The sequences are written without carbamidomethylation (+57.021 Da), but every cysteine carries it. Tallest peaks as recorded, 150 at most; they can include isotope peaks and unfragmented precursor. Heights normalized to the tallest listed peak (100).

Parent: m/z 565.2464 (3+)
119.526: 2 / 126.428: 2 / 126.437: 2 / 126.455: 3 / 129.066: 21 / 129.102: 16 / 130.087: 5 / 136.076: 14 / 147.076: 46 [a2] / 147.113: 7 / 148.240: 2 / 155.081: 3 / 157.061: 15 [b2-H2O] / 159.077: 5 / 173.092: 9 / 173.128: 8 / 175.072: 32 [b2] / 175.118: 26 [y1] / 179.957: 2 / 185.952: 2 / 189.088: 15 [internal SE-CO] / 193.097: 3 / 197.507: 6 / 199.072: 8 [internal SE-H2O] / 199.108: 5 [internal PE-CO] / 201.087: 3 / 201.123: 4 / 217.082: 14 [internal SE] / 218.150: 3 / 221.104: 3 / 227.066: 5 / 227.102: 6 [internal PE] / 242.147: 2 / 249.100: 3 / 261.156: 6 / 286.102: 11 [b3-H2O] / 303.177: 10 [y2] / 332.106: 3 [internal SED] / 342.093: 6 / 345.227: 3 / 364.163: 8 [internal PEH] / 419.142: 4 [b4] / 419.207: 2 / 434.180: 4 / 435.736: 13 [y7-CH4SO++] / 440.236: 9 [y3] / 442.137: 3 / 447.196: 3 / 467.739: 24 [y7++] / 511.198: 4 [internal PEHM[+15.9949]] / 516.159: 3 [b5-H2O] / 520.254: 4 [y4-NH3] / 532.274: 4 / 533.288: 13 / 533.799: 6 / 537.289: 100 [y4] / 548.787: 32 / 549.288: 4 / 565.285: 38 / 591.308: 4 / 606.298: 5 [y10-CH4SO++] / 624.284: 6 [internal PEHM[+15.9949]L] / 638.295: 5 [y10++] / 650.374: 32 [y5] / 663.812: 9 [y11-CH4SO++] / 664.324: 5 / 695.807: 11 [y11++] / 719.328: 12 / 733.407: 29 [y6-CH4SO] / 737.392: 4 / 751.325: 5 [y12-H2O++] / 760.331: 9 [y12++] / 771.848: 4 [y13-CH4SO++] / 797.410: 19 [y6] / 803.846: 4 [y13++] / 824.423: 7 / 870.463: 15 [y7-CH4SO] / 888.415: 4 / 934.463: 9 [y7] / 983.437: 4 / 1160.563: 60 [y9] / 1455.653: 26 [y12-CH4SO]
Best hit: SSEDDPEHM[+15.9949]LPHQR (99%)
PTMs: oxidation on M9; Mass error: +0.7 ppm; Matched intensity: 67%; Bond coverage: 12 of 13; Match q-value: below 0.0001; Taxon: Sordaria macrospora; Observed mass: 1692.717 Da; Residues the ladder does not order: P6-E7

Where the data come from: Source species: Sordaria macrospora. The sample: strain: R19027 (wild type); genotype: wild type; genome: PRJNA391581; material: mycelium; time: 7 days; medium: BMM liquid medium; method: trypsin digestion, pH 8. Protease: trypsin.